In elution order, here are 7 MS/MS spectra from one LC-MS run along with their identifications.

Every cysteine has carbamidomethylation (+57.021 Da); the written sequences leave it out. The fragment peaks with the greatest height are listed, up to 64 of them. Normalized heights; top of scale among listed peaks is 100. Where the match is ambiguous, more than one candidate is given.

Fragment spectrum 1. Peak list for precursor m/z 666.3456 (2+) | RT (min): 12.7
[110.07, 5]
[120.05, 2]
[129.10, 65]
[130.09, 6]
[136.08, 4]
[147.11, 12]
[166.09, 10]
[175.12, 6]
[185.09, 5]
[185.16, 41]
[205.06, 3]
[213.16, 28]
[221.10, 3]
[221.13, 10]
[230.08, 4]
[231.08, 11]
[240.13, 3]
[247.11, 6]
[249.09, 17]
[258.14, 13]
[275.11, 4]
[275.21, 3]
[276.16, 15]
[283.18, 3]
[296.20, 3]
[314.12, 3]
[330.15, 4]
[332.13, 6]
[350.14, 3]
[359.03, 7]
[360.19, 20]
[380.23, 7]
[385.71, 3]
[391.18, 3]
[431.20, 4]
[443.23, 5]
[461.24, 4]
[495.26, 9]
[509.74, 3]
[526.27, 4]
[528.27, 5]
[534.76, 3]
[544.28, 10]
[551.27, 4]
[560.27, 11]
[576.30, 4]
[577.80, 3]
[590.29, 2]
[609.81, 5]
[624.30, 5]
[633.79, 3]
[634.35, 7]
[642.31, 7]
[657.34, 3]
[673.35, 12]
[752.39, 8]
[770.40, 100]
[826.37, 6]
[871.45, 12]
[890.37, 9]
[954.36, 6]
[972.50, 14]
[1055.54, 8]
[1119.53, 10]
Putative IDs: {"IVM[+15.9949]TTPPGKDEK": 0.99}
Formula: C57H98N14O20S | Bond coverage: 10 of 11 | Protein: Histidinol dehydrogenase (hisD, A3DJF1) | Location: 157-168
Ion assignments: 770.40 is y7 | 129.10 is y1-H2O | 185.16 is a2 | 213.16 is b2 | 360.19 is b3 | 249.09 is internal M[+15.9949]T | 276.16 is y2 | 972.50 is y9 | 258.14 is y2-H2O | 147.11 is y1 | 673.35 is y6 | 871.45 is y8 | 231.08 is internal M[+15.9949]T-H2O | 560.27 is y10++ | 1119.53 is y10 | 544.28 is b5-H2O | 495.26 is internal PPGKD | 1055.54 is y10-CH4SO | 752.39 is y7-H2O | 380.23 is internal PPGK | 247.11 is internal VM[+15.9949] | 332.13 is internal M[+15.9949]TT-H2O | 130.09 is y1-NH3 | 624.30 is internal PPGKDE | 443.23 is b4-H2O | 528.27 is y10-CH4SO++ | 609.81 is y11++ | 576.30 is y5 | 551.27 is y10-H2O++ | 461.24 is b4 | 385.71 is y7++ | 350.14 is internal M[+15.9949]TT | 391.18 is y3 | 296.20 is b3-CH4SO | 283.18 is internal PGK | 221.10 is internal M[+15.9949]T-CO | 657.34 is prec-H2O++ | 577.80 is y11-CH4SO++

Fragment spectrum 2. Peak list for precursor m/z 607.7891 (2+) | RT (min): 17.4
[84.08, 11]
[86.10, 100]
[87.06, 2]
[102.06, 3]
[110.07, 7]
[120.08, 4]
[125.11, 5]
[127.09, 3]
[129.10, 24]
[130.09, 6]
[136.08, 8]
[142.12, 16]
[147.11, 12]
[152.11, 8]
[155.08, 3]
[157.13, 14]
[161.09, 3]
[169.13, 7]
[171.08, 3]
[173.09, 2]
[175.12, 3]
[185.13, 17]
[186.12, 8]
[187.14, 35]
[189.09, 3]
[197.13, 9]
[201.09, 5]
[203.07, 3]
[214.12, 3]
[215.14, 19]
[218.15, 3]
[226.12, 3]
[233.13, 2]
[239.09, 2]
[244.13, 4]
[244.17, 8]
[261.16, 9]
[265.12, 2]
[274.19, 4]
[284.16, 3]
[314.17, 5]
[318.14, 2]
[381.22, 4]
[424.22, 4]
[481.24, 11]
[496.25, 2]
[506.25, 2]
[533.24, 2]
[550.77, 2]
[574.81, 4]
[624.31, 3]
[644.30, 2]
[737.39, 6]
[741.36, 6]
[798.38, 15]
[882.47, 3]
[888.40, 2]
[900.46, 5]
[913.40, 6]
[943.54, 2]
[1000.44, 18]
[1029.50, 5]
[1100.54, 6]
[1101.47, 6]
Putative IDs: {"LTSDGPYGYNK": 0.99}
Formula: C54H79N13O19 | Bond coverage: 9 of 10 | Protein: AMMECR1 domain protein (Cthe_1168, A3DEM1) | Location: 189-199
Ion assignments: 86.10 is imm L/I | 187.14 is a2 | 129.10 is y1-H2O | 215.14 is b2 | 1000.44 is y9 | 798.38 is y7 | 147.11 is y1 | 84.08 is imm K-NH3 | 481.24 is y4 | 197.13 is b2-H2O | 261.16 is y2 | 136.08 is imm Y | 741.36 is y6 | 130.09 is y1-NH3 | 913.40 is y8 | 424.22 is y3 | 244.13 is y2-NH3 | 155.08 is internal GP | 284.16 is b3-H2O | 189.09 is internal TS | 203.07 is internal SD | 171.08 is internal TS-H2O | 127.09 is internal GP-CO | 161.09 is internal TS-CO | 644.30 is y5 | 87.06 is imm N | 318.14 is internal GPY

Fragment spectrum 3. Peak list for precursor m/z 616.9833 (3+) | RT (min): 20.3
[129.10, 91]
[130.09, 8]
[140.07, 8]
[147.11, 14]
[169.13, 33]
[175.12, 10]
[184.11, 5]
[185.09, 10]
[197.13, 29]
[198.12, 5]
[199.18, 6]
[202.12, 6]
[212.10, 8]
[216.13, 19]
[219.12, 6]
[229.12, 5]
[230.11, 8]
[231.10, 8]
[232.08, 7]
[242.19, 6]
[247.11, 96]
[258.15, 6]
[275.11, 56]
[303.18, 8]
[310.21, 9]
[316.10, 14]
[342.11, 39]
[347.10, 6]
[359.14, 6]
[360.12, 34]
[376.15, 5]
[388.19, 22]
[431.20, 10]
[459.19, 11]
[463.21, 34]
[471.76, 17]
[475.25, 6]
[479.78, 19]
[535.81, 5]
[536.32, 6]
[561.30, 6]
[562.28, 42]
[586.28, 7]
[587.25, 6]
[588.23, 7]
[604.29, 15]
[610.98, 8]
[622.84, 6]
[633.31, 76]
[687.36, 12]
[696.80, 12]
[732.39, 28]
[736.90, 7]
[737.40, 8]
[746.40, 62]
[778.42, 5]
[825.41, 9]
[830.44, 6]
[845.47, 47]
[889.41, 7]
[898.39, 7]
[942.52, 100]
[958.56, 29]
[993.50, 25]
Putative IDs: {"QTM[+15.9949]VESSKPVIAVCAGR": 0.99}
Formula: C76H133N23O26S2 | Bond coverage: 13 of 16 | Protein: CobW/HypB/UreG nucleotide-binding domain-containing protein (COPRO5265_1089, B5Y9F3) | Location: 112-128
Ion assignments: 942.52 is y9 | 247.11 is internal M[+15.9949]V | 633.31 is y6 | 746.40 is y7 | 845.47 is y8 | 562.28 is y5 | 360.12 is b3-NH3 | 463.21 is y4 | 169.13 is internal PV-CO | 197.13 is internal PV | 216.13 is internal SK | 471.76 is y9++ | 687.36 is y13++ | 459.19 is b4-NH3 | 175.12 is y1 | 310.21 is internal PVI | 737.40 is y14++ isotope | 230.11 is b2 | 212.10 is b2-H2O | 303.18 is y3 | 610.98 is prec-H2O+++ | 736.90 is y14++ | 889.41 is b8-H2O | 232.08 is internal CA | 588.23 is b5-NH3 | 219.12 is internal M[+15.9949]V-CO | 622.84 is y12++ | 202.12 is a2 | 587.25 is b5-H2O | 359.14 is b3-H2O | 229.12 is internal VE | 535.81 is y10++ | 198.12 is internal SK-H2O | 376.15 is internal M[+15.9949]VE

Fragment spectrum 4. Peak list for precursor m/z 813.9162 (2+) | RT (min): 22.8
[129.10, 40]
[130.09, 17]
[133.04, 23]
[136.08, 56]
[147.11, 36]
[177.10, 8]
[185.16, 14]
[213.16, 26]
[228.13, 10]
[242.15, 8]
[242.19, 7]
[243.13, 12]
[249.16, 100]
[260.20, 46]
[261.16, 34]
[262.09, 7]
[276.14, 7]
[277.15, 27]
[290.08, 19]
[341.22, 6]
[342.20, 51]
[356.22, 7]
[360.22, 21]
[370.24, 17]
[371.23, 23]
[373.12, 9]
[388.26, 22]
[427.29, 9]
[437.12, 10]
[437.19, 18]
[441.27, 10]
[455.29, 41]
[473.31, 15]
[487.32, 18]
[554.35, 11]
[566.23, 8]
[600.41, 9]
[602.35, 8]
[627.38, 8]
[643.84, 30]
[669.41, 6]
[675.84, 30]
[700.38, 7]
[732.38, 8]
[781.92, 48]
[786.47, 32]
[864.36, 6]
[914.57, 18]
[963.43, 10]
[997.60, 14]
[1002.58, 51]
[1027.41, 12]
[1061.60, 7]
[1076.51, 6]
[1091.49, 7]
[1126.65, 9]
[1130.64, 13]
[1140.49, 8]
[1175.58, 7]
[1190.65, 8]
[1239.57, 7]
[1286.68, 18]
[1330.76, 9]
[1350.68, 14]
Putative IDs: {"YICEM[+15.9949]KGEIVQLK": 0.99}
Formula: C71H119N17O22S2 | Bond coverage: 11 of 12 | Protein: DUF1911 domain-containing protein (Cthe_2855, A3DJC5) | Location: 21-33
Ion assignments: 249.16 is a2 | 136.08 is imm Y | 342.20 is internal EIV | 781.92 is prec-CH4SO++ | 260.20 is y2 | 129.10 is y1-H2O | 147.11 is y1 | 786.47 is y7 | 643.84 is y11-CH4SO++ | 675.84 is y11++ | 277.15 is b2 | 213.16 is internal IV | 133.04 is imm C(cam) | 371.23 is y3-NH3 | 388.26 is y3 | 290.08 is internal CE | 914.57 is y8 | 487.32 is y4 | 437.19 is b3 | 1286.68 is y11-CH4SO | 130.09 is y1-NH3 | 370.24 is y3-H2O | 997.60 is y9-CH4SO | 185.16 is internal IV-CO | 1350.68 is y11 | 1027.41 is b8 | 243.13 is internal EI | 228.13 is internal VQ | 437.12 is internal CEM[+15.9949] | 963.43 is b8-CH4SO | 600.41 is y5 | 1126.65 is y10-CH4SO | 242.15 is internal QL | 566.23 is b4 | 732.38 is y12++ | 1190.65 is y10 | 1239.57 is b10 | 262.09 is internal CE-CO | 700.38 is y12-CH4SO++ | 1175.58 is b10-CH4SO | 242.19 is y2-H2O | 1061.60 is y9 | 276.14 is internal M[+15.9949]K | 341.22 is internal IVQ | 1076.51 is b9-CH4SO

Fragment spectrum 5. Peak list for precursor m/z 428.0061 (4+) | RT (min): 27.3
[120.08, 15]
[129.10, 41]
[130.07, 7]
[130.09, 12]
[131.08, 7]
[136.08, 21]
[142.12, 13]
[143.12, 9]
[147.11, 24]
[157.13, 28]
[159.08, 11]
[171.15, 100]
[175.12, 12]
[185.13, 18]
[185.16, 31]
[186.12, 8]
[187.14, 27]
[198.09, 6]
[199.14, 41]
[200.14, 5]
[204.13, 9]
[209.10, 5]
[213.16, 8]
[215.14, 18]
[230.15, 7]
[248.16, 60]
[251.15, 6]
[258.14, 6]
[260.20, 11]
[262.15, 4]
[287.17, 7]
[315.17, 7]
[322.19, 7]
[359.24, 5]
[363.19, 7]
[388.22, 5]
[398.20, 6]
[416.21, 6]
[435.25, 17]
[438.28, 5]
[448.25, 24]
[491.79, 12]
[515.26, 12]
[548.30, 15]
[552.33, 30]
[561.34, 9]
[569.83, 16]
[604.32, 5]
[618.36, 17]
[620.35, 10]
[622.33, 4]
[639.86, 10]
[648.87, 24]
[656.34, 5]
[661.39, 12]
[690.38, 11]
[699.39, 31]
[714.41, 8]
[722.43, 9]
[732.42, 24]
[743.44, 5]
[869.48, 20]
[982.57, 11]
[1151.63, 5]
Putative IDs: {"VVITGTGVIHALGKDTK": 0.99}
Formula: C76H133N21O23 | Bond coverage: 13 of 16 | Protein: 3-oxoacyl-[acyl-carrier-protein] synthase 2 (fabF, L7VRH8) | Location: 5-21
Ion assignments: 171.15 is a2 | 248.16 is y2 | 129.10 is y1-H2O | 199.14 is b2 | 699.39 is y14++ | 185.16 is internal VI-CO | 157.13 is internal AL-CO | 187.14 is internal IT-CO | 648.87 is y13++ | 147.11 is y1 | 732.42 is y7 | 869.48 is y8 | 185.13 is internal AL | 215.14 is internal IT | 435.25 is y8++ | 569.83 is y11++ | 548.30 is y5 | 661.39 is y6 | 130.09 is y1-NH3 | 491.79 is y9++ | 982.57 is y9 | 159.08 is internal TG | 690.38 is y14-H2O++ | 620.35 is y12++ | 639.86 is y13-H2O++ | 714.41 is y7-H2O | 186.12 is internal GK | 213.16 is internal VI | 322.19 is internal IHA | 315.17 is internal GTGV | 230.15 is y2-H2O | 363.19 is y3 | 131.08 is internal TG-CO | 258.14 is internal TGV | 251.15 is internal IH | 209.10 is internal HA

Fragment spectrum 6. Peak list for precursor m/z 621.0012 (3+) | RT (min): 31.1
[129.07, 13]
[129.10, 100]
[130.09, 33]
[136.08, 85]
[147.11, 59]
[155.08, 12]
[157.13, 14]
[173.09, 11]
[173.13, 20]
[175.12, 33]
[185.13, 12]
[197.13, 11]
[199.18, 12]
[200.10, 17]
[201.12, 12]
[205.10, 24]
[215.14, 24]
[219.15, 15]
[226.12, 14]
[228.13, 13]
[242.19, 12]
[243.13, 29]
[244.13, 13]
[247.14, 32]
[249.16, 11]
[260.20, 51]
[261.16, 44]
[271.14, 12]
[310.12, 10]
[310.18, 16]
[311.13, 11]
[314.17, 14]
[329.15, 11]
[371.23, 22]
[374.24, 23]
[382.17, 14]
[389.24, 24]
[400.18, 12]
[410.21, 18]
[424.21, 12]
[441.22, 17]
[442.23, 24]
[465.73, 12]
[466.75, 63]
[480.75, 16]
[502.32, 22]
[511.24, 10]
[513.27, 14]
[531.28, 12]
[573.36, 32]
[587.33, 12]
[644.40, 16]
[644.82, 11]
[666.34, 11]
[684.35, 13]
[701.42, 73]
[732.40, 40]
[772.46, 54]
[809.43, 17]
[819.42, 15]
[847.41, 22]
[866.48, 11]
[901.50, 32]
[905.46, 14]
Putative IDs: {"FGVHKDYLEAGAAIEIK": 0.99}
Formula: C86H133N21O25 | Bond coverage: 13 of 16 | Protein: glutamate synthase (NADPH) (Cthe_0198, A3DBW0) | Location: 225-241
Ion assignments: 129.10 is y1-H2O | 136.08 is imm Y | 701.42 is y7 | 147.11 is y1 | 772.46 is y8 | 260.20 is y2 | 130.09 is y1-NH3 | 901.50 is y9 | 573.36 is y5 | 243.13 is internal LE | 389.24 is y3 | 205.10 is b2 | 215.14 is internal LE-CO | 371.23 is y3-H2O | 502.32 is y4 | 847.41 is b7 | 441.22 is b4 | 200.10 is internal AGA | 644.40 is y6 | 480.75 is b8++ | 157.13 is internal AI-CO | 314.17 is internal LEA | 244.13 is internal KD | 129.07 is internal AG | 684.35 is b6 | 271.14 is internal AGAA | 424.21 is b7++ | 242.19 is y2-H2O | 185.13 is internal AI | 644.82 is b12++ | 329.15 is internal EAGA | 666.34 is b6-H2O

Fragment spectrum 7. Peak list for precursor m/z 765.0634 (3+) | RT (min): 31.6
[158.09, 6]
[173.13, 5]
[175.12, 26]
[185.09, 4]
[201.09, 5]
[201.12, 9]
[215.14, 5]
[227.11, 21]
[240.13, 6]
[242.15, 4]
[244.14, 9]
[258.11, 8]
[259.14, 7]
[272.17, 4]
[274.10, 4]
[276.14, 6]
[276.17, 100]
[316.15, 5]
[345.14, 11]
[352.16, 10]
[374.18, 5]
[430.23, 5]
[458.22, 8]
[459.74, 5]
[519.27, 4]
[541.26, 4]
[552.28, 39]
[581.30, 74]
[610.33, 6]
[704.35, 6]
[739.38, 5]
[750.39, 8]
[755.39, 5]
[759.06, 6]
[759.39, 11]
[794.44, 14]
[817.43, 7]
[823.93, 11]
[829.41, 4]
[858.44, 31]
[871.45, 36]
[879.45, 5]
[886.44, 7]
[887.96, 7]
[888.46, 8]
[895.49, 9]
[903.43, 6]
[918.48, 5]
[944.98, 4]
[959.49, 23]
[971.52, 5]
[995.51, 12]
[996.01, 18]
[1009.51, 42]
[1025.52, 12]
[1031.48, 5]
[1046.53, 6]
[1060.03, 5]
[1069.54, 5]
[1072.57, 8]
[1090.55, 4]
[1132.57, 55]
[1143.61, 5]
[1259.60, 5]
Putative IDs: {"SRFQQGLTVDIQRPDFETR": 0.99}
Formula: C99H157N31O32 | Bond coverage: 11 of 18 | Protein: Chromosomal replication initiator protein DnaA (dnaA, B5Y6N7) | Location: 359-377
Ion assignments: 276.17 is y2 | 581.30 is y9++ | 1132.57 is b10 | 1009.51 is b17++ | 552.28 is y4 | 871.45 is b15++ | 175.12 is y1 | 227.11 is b2-NH3 | 1025.52 is y17++ | 759.39 is prec-NH3+++ | 823.93 is y14++ | 201.12 is internal TV | 244.14 is b2 | 888.46 is y15++ isotope | 817.43 is b7 | 259.14 is y2-NH3 | 887.96 is y15++ | 704.35 is b6 | 158.09 is y1-NH3 | 759.06 is prec-H2O+++ | 903.43 is y7-NH3 | 276.14 is internal FQ | 173.13 is internal TV-CO | 918.48 is b8 | 1031.48 is y8-NH3 | 1060.03 is b18++ | 374.18 is b3-NH3 | 459.74 is b8++ | 879.45 is y15-NH3++ | 215.14 is internal LT | 316.15 is internal TVD | 1259.60 is y10-NH3 | 944.98 is b16++ | 519.27 is b4 | 242.15 is internal IQ

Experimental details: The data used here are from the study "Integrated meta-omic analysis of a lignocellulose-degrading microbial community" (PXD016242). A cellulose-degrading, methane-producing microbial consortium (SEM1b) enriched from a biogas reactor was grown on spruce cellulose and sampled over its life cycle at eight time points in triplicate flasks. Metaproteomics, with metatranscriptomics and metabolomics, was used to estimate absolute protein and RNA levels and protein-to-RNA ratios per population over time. Conditions of this sample: organism: SEM1b microbial consortium (Ruminiclostridium thermocellum, Coprothermobacter proteolyticus, Methanothermobacter thermautotrophicus and others); material: cells from culture; medium: spruce cellulose medium; time: 23 h. For digestion, trypsin was used. Instrument: Q Exactive, HCD.